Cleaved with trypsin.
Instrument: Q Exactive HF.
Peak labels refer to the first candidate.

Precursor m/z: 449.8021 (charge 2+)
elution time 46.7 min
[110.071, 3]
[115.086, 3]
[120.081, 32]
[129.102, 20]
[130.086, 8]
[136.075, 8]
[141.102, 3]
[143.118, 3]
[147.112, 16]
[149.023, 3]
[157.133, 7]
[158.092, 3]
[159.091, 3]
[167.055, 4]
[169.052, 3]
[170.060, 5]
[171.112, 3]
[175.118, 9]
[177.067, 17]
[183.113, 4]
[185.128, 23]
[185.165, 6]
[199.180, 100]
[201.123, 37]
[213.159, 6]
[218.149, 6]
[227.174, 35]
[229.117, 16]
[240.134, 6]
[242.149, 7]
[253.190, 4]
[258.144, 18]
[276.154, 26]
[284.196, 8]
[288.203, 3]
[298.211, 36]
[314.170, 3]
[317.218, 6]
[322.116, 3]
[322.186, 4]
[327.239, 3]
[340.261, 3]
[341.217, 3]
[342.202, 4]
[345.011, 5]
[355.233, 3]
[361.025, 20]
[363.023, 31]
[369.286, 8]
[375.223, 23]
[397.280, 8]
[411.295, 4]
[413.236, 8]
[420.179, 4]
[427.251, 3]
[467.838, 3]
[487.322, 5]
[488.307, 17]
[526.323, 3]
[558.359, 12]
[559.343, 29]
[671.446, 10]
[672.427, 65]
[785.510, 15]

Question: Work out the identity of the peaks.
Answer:
147.112  y1+ +K
375.223  y3+ +LD
488.307  y4+ +I
559.343  y5+ +A
672.427  y6+ +L
785.510  y7+ +L
227.174  b2+ +LL
340.261  b3+ +L
411.295  b4+ +A
129.102  y1-H2O+
130.086  y1-NH3+
199.180  a2+
298.211  internal LLA

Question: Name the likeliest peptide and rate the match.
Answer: LLLAILDK
Estimated confidence: 85%
Next best: LLLAIIDK, 5%; LIIALLDK, 5%
Likely co-fragmented peptide: DLLAGIVAK, 2+, precursor 450.28. Ions: y2+ 218.149, b2+ 229.117, y3+ 317.218, b3+ 342.202, b4+ 413.236, y5+ 487.322, y6+ 558.359, y7+ 671.446